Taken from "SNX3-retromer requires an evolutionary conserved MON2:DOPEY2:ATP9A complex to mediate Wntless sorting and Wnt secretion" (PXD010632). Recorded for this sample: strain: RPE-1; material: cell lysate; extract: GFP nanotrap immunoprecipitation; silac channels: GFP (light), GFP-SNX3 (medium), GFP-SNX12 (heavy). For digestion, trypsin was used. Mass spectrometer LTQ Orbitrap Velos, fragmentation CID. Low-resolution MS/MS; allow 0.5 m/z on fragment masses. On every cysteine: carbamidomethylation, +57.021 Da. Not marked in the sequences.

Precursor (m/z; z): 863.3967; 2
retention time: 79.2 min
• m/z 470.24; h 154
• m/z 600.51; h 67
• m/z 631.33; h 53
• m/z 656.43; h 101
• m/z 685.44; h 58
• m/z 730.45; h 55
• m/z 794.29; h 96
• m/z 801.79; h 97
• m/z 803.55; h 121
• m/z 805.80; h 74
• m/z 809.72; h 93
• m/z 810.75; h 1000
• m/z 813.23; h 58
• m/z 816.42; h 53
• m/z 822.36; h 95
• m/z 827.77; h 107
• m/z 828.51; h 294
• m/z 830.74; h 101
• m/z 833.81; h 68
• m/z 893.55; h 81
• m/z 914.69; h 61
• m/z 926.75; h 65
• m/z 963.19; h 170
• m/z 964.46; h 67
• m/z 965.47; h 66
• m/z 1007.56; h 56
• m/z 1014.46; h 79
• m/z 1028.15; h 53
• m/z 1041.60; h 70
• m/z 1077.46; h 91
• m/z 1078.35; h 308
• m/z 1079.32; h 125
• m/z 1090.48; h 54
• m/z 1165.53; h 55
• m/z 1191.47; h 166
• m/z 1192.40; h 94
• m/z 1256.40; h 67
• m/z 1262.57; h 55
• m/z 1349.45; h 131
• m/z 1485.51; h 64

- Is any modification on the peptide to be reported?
  Yes; oxidation on M9 and a heavy SILAC label on R15.

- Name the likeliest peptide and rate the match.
  FTQSALDCM[+15.9949]SVEVGR[+10.0083]
Match probability: 0.99

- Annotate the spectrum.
  470.24: y4, 631.33: b6-NH3, 656.43: y6, 730.45: y13-H2O 2+, 803.55: y7, 963.19: y8, 1078.35: y9, 1079.32: y9 13C, 1191.47: y10, 1192.40: y10 13C, 1256.40: b11, 1262.57: y11, 1349.45: y12

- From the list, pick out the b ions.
  b11.

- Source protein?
  Dynactin subunit 1 (DCTN1, Q14203), residues 752 to 766.

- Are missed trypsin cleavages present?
  No missed cleavages.

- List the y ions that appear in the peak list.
  y4, y6, y7, y8, y9, y10, y11 and y12.